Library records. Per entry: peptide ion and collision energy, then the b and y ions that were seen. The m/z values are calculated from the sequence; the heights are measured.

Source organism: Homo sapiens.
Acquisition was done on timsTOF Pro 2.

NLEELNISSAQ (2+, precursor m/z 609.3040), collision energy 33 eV
[218.114,52] [y2]
[228.134,100] [b2]
[305.146,46] [y3]
[392.178,60] [y4]
[486.219,53] [b4]
[599.304,46] [b5]
[713.346,64] [b6]
[826.430,31] [b7]
[913.463,23] [b8]

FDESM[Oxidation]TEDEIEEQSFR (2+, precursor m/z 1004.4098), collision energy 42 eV
[537.278,48] [y4]
[626.213,35] [b5]
[666.321,56] [y5]
[727.260,67] [b6]
[795.363,100] [y6]
[856.303,30] [b7]
[908.447,59] [y7]
[971.330,23] [b8]
[1037.490,24] [y8]
[1100.372,24] [b9]
[1152.517,8] [y9]
[1213.457,25] [b10]
[1281.559,69] [y10]
[1382.607,43] [y11]

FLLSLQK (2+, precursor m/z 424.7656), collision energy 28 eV
[261.160,15] [b2]
[275.171,12] [y2]
[388.255,42] [y3]
[461.276,13] [b4]
[475.287,67] [y4]
[574.360,13] [b5]
[588.372,100] [y5]
[701.456,60] [y6]